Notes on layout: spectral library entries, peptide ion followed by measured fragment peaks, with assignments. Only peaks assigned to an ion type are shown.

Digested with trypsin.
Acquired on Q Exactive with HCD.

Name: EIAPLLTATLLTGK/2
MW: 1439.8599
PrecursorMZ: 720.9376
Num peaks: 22
169.097 19 int AP
183.149 51 int PL-CO
211.144 53 int PL
215.139 92 a2
225.123 15 b2-H2O
243.134 70 b2
282.181 18 int IAP
296.161 16 b3-H2O
305.182 22 y3
314.171 14 b3
324.228 16 int PLL
393.215 18 b4-H2O
555.352 15 y11-H2O++
564.356 100 y11++
599.875 20 y12++
632.395 14 y6
703.440 29 y7
804.482 81 y8
917.566 86 y9
1030.653 22 y10
1127.703 82 y11
1198.737 26 y12
Probability: 99%